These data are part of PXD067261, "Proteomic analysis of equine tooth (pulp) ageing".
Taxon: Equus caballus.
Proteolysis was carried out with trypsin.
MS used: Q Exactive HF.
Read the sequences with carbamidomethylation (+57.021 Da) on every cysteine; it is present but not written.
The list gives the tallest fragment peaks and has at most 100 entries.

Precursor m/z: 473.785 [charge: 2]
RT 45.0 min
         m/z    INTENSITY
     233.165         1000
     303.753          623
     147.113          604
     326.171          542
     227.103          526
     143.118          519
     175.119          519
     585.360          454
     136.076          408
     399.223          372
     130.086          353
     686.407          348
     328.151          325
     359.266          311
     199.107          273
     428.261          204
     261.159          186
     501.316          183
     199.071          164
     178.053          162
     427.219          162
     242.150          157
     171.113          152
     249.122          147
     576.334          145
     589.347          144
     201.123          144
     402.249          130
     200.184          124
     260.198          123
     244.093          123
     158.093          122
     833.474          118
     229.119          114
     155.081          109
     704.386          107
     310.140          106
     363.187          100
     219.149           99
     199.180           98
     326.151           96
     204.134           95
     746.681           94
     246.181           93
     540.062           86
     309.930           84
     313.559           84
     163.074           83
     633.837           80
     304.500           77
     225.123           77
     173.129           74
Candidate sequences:
#1 LFTPEVIK, probability 0.99
Mods: none
Monoisotopic mass: 945.5535 Da
Backbone bonds with an ion: 6 of 7
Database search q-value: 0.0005
Neutral mass: 945.555 Da
Order not shown by the fragments: P4-E5
Ions assigned: 147.113 y1+, 260.198 y2+, 359.266 y3+, 585.360 y5+, 686.407 y6+, 833.474 y7+, 261.159 b2+, 130.086 y1-NH3+, 233.165 a2+, 310.140 internal TPE-H2O, 326.171 internal PEV, 328.151 internal TPE, 427.219 internal TPEV